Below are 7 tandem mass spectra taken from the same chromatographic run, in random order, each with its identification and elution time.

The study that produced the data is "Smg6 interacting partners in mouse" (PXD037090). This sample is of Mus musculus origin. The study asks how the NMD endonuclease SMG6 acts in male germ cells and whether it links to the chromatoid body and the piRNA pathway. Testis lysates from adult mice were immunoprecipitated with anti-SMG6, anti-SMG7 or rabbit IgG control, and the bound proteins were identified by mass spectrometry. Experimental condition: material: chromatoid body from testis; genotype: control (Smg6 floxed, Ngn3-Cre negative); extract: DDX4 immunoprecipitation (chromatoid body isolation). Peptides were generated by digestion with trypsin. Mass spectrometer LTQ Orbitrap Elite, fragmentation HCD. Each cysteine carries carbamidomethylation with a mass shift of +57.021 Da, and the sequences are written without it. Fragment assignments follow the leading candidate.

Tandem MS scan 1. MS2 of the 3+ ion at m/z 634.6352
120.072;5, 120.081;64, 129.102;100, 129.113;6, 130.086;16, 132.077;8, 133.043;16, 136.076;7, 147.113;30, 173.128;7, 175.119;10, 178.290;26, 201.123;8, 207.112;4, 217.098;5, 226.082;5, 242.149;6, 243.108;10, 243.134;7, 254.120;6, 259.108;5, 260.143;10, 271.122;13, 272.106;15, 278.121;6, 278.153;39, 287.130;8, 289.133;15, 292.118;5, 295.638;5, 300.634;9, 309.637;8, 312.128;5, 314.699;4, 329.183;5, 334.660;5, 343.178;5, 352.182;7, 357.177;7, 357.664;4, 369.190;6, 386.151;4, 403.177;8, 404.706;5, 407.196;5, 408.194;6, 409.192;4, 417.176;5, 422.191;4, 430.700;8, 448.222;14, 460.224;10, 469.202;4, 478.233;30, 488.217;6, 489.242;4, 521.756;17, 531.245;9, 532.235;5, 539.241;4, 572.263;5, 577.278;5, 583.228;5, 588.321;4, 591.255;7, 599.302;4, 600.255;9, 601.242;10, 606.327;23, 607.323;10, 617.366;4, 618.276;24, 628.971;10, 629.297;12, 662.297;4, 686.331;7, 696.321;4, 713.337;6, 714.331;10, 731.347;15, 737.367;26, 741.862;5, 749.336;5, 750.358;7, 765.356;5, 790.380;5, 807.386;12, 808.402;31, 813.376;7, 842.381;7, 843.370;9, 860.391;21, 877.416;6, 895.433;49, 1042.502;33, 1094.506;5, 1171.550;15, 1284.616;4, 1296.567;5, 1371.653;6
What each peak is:
120.081: Imm-F
129.102: y1-H2O
130.086: y1-NH3
133.043: a1
147.113: y1
173.128: internal SL-CO
201.123: internal SL
243.108: internal NQ
243.134: internal LE
260.143: y2-H2O
271.122: b2-H2O
272.106: b2-NH3
278.153: y2
289.133: b2
300.634: b5-H2O++
309.637: b5++
329.183: internal QSL
357.177: b6-H2O++
357.664: b6-NH3++
369.190: y6++
386.151: b3-NH3
403.177: b3
404.706: y7++
407.196: y3
422.191: b7-NH3++
430.700: b7++
448.222: y8++
460.224: y4-H2O
478.233: y4
521.756: y9++
539.241: b9-NH3++
577.278: y10-H2O++
588.321: y5-H2O
600.255: b5-H2O
601.242: b5-NH3
606.327: y5
618.276: b5
686.331: y12++
713.337: b6-H2O
714.331: b6-NH3
731.347: b6
737.367: y6
741.862: y13-NH3++
750.358: y13++
807.386: y14++
808.402: y7
842.381: b7-H2O
843.370: b7-NH3
860.391: b7
877.416: y8-H2O
895.433: y8
1042.502: y9
1094.506: b9
1171.550: y10
1284.616: y11
1296.567: b11
1371.653: y12
Putative peptide: CKNQSLEFSAMKAEMK
Confidence: 99%
Elution time: 15.1 minutes

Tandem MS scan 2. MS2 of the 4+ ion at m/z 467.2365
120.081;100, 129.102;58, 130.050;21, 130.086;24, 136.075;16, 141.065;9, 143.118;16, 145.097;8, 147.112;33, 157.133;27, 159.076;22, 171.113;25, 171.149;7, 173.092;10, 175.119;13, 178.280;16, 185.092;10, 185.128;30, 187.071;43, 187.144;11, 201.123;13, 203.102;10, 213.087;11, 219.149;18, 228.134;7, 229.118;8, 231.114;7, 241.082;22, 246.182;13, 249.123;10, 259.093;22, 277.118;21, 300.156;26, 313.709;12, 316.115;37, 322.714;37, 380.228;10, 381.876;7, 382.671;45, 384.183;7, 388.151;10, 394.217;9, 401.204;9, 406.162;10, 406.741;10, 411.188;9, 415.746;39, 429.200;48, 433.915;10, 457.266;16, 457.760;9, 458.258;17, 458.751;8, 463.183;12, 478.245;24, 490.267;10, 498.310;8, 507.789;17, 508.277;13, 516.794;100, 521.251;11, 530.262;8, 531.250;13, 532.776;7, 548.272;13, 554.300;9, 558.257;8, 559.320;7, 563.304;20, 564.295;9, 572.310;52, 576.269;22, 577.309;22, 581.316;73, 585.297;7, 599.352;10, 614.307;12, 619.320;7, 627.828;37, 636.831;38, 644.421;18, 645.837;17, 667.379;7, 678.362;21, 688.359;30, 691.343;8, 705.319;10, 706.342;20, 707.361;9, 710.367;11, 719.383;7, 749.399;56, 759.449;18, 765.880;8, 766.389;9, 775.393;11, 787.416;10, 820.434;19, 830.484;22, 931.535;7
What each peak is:
120.081: Imm-F
129.102: y1-H2O
130.086: y1-NH3
143.118: a2
145.097: internal TA-CO
147.112: y1
159.076: internal GE-CO
171.113: b2
173.092: internal TA
185.092: internal TT-H2O
187.071: internal GE
203.102: internal TT
241.082: internal EE-H2O
246.182: y2
249.123: internal EF-CO
259.093: internal EE
277.118: internal EF
300.156: b3
316.115: internal GEE
322.714: y5++
380.228: y6++
388.151: internal EEF-H2O
401.204: a4
406.162: internal EEF
406.741: y7-H2O++
411.188: b4-H2O
415.746: y7++
429.200: b4
457.266: y8-H2O++
457.760: y8-NH3++
463.183: internal GEEF
507.789: y9-H2O++
508.277: y9-NH3++
516.794: y9++
548.272: a5
558.257: b5-H2O
572.310: y10-H2O++
576.269: b5
581.316: y10++
636.831: y11-H2O++
644.421: y5
645.837: y11++
710.367: y12-H2O++
759.449: y6
830.484: y7
931.535: y8
Putative peptide: LGEEFEETTADNRKVK
Confidence: 99%
Elution time: 11.4 minutes

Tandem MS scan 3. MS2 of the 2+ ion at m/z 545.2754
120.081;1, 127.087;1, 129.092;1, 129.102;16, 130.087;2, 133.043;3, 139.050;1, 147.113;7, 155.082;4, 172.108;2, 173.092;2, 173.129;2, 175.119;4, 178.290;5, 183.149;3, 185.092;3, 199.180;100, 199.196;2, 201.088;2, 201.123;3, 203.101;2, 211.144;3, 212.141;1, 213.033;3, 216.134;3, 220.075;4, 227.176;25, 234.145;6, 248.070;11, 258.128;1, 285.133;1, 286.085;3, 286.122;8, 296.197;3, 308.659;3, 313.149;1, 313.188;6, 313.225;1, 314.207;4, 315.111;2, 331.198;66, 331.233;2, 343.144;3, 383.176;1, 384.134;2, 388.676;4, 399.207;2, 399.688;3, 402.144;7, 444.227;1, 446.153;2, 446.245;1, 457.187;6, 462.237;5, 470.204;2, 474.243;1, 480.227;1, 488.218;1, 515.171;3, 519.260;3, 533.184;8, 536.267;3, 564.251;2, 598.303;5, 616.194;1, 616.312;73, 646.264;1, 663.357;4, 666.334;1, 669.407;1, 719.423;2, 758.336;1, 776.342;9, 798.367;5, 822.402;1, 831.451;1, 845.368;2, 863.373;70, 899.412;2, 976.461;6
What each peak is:
127.087: internal PG-CO
129.102: y1-H2O
130.087: y1-NH3
133.043: Imm-C(cam)
147.113: y1
155.082: internal PG
173.129: internal IS-CO
185.092: internal PS
199.180: a2
201.123: internal IS
216.134: y2-H2O
220.075: internal SC-CO
227.176: b2
234.145: y2
248.070: internal SC
286.122: internal PGM
296.197: b3-H2O
308.659: y6++
313.188: y3-H2O
314.207: b3
315.111: internal CPG
331.198: y3
383.176: internal PGMP
388.676: y7++
402.144: internal SCPG
444.227: y4-H2O
446.153: internal CPGM
446.245: a4
462.237: y4
470.204: internal PGMPS
474.243: b4
519.260: y5
536.267: parent-H2O++
598.303: y6-H2O
616.312: y6
758.336: y7-H2O
776.342: y7
845.368: y8-H2O
863.373: y8
976.461: y9
Putative peptide: LISCPGMPSK
Confidence: 99%
Elution time: 12.3 minutes

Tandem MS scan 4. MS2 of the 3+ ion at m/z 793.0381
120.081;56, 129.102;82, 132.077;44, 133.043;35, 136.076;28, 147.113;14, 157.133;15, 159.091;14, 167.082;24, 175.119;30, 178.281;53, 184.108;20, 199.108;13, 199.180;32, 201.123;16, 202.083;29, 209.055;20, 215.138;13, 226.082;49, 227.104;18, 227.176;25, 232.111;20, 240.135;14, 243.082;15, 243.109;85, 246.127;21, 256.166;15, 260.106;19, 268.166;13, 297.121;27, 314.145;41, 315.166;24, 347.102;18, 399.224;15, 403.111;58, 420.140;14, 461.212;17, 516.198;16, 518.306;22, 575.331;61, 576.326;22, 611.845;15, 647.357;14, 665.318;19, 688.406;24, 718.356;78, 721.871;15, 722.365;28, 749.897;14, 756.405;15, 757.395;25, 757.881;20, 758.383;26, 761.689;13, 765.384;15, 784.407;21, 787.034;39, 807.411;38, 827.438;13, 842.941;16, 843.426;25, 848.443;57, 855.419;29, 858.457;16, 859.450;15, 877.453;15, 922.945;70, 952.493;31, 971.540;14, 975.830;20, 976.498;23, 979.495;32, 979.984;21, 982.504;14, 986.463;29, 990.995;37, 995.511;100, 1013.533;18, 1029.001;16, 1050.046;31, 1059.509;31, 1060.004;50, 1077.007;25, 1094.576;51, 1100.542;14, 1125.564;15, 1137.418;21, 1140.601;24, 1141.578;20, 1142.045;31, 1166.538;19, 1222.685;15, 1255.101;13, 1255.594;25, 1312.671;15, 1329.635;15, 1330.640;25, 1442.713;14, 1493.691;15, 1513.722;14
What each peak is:
120.081: Imm-F
133.043: Imm-C(cam)
175.119: y1
232.111: a2
243.082: b2-NH3
260.106: b2
268.166: internal IGP
347.102: internal CAD
403.111: b3-NH3
420.140: b3
516.198: b4-NH3
518.306: y4
575.331: y5
611.845: y10++
688.406: y6
749.897: y12++
787.034: parent-H2O+++
807.411: y13++
842.941: y14++
848.443: y7
922.945: y15++
979.495: y16++
995.511: y8
1059.509: y17++
1060.004: y17++ iso1
1094.576: y9
1137.418: b9-H2O
1222.685: y10
Putative peptide: QMCICADFEKVFCIGPVFR
Confidence: 99%
Elution time: 33.5 minutes

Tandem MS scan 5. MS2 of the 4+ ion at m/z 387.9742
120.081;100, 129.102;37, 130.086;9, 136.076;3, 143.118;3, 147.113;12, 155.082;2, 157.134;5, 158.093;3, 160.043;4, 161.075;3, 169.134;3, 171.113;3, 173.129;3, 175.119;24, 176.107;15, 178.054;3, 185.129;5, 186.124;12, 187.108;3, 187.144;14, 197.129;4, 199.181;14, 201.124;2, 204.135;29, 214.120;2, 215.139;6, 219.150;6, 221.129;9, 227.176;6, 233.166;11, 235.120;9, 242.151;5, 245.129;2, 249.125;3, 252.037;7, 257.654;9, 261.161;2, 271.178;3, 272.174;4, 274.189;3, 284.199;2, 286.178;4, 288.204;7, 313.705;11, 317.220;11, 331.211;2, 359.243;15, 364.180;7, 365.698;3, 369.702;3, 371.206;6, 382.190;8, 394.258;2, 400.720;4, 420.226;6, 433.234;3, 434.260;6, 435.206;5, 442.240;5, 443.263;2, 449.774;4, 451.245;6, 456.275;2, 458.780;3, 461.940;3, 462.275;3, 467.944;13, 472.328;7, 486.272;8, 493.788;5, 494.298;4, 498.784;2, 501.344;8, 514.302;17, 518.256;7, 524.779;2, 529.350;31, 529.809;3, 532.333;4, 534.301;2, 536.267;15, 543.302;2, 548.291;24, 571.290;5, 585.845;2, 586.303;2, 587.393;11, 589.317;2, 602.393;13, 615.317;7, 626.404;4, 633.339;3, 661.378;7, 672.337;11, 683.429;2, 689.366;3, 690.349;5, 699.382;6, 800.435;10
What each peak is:
120.081: Imm-F
129.102: y1-H2O
130.086: y1-NH3
147.113: y1
186.124: y2-H2O
187.108: y2-NH3
204.135: y2
221.129: a2
242.151: internal AIG
249.125: b2
286.178: internal TIA
317.220: y3
394.258: y8++
434.260: y12+++
449.774: y9-H2O++
458.780: y9++
467.944: y13+++
486.272: internal TLRD
501.344: y5
524.779: b9++
602.393: y6
633.339: b5
Putative peptide: FTLRDEGKTIAIGK
Confidence: 99%
Elution time: 16.4 minutes

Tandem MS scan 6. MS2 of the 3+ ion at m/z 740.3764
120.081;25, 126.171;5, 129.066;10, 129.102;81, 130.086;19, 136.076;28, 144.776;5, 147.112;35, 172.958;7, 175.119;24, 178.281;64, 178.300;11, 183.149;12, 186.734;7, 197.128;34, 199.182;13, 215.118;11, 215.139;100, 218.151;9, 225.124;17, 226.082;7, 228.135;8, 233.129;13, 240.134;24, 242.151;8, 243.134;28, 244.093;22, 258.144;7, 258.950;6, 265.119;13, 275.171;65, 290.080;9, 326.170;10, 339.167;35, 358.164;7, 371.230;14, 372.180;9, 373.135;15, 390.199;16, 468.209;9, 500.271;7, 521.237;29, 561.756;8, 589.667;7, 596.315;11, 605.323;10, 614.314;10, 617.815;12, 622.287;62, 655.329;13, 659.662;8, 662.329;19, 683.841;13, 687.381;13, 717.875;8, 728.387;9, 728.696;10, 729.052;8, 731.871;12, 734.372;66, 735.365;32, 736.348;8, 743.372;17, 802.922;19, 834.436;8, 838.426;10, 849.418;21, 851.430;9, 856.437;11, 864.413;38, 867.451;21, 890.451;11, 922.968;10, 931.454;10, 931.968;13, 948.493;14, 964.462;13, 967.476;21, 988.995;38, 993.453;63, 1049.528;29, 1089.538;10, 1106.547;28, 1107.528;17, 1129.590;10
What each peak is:
129.066: internal GA
129.102: y1-H2O
130.086: y1-NH3
147.112: y1
215.139: a2
218.151: y2
225.124: b2-H2O
226.082: internal NE-H2O
228.135: internal LN
243.134: b2
244.093: internal NE
258.144: y3-NH3
275.171: y3
339.167: b3-H2O
371.230: internal EKL
372.180: b6++
373.135: internal NEE
390.199: y4
468.209: b4-H2O
500.271: internal EEKL
521.237: y5
605.323: b10-NH3++
617.815: y11++
622.287: y6
659.662: y17+++
734.372: parent-H2O+++
735.365: y7
802.922: y14++
838.426: b7-H2O
856.437: b7
864.413: y8
867.451: y15++
922.968: y16-H2O++
931.968: y16++
964.462: b16-NH3++
967.476: b8-H2O
988.995: y17++
993.453: y9
1106.547: y10
Putative peptide: ELNEEKLEKLEEITMDGAK
Confidence: 99%
Elution time: 22.7 minutes

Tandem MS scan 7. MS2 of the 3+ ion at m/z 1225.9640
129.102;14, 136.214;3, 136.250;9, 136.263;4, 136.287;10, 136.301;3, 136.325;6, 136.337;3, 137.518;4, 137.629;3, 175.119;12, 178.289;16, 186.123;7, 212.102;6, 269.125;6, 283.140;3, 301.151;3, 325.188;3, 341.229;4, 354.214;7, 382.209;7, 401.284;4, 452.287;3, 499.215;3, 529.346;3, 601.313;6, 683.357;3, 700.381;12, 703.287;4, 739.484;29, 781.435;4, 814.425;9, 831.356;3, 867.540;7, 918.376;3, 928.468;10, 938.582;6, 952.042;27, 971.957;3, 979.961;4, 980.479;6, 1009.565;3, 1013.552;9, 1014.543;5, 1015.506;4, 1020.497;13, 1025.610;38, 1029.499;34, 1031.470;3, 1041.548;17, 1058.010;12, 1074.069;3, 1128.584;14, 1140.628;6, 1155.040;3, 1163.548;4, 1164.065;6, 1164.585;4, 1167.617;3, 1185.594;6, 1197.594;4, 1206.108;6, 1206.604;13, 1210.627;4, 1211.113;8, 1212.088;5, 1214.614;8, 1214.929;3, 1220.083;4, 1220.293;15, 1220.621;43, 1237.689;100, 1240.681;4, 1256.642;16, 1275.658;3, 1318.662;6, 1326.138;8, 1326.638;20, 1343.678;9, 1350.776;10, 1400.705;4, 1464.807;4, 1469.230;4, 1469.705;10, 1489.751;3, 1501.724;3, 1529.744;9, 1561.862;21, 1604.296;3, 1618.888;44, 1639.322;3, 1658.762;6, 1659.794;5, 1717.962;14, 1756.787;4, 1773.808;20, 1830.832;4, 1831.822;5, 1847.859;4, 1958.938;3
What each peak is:
175.119: y1
186.123: internal GK
212.102: internal PN
269.125: internal GPN
301.151: internal DGK
325.188: internal PNL
341.229: b3
382.209: internal GPNL
401.284: y3
452.287: internal PLQL
499.215: internal PDSAQ
529.346: y4
601.313: b5
683.357: b6-NH3
700.381: b6
739.484: y6
781.435: y14++
814.425: b7
867.540: y7
928.468: b8
938.582: y8
952.042: y18++
979.961: b19++
1009.565: y19++
1013.552: a9
1020.497: b20-H2O++
1025.610: y9
1029.499: b20++
1041.548: b9
1058.010: b21++
1074.069: y20++
1128.584: b10
1140.628: y10
1155.040: b23-NH3++
1163.548: b23++
1164.585: y33+++
1185.594: b11
1210.627: y23++
1220.293: parent-NH3+++
1220.621: parent-NH3+++ iso1
1237.689: y11
1256.642: b12
1326.138: b26++
1326.638: b13-NH3
1343.678: b13
1350.776: y12
1400.705: b14
1464.807: y13
1529.744: b15
1561.862: y14
1618.888: y15
1658.762: b16
1717.962: y16
1756.787: b17-NH3
1773.808: b17
1830.832: b18
1831.822: b18 iso1
1958.938: b19
Putative peptide: ALREMVNNLSGASGEEDGKVGPNLPDSAQPLQLLR
Confidence: 99%
Elution time: 25.3 minutes